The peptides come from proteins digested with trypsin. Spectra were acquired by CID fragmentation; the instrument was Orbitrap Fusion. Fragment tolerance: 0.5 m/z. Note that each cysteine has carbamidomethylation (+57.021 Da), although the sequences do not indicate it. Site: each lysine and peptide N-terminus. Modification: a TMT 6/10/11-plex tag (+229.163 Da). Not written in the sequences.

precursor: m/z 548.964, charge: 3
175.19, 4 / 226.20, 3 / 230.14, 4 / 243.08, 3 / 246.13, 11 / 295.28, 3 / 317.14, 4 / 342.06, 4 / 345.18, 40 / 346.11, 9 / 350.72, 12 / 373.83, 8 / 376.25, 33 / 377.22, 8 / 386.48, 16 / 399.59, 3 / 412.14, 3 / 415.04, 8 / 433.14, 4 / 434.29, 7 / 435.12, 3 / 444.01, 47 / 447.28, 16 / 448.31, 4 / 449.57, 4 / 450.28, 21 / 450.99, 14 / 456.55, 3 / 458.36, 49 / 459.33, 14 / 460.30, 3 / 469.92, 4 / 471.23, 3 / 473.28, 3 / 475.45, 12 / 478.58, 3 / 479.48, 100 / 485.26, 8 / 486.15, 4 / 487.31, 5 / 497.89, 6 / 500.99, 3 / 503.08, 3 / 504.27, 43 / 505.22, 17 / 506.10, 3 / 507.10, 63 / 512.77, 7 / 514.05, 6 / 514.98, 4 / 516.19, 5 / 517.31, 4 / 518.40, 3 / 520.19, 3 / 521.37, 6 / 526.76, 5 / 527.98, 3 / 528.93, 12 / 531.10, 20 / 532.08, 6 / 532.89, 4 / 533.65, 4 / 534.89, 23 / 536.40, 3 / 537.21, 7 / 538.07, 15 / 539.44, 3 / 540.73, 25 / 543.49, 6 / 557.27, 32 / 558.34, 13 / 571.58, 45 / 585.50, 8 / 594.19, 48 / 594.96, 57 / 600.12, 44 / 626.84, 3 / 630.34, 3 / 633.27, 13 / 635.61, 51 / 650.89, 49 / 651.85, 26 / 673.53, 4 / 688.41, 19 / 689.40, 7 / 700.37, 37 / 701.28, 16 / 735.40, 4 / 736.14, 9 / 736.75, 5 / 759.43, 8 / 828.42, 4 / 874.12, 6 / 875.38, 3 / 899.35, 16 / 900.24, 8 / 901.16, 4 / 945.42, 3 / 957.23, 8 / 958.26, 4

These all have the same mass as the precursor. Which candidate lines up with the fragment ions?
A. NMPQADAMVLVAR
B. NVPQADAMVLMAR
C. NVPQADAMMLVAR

Option A. b and y ions matched in the spectrum: 17 for A, 6 for B and 8 for C.

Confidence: 0.99
Explained peaks: 175.19 (y_1+), 246.13 (y_2+), 345.18 (y_3+), 350.72 (b_4++), 444.01 (b_6++), 447.28 (a_2+), 458.36 (y_4+), 459.33 (y_4+ isotope), 473.28 (y_9++), 479.48 (b_7++), 557.27 (y_5+), 558.34 (y_5+ isotope), 594.19 (b_9++), 650.89 (b_10++), 688.41 (y_6+), 689.40 (y_6+ isotope), 700.37 (b_4+ or b_11++), 736.14 (b_12++), 759.43 (y_7+), 945.42 (y_9+)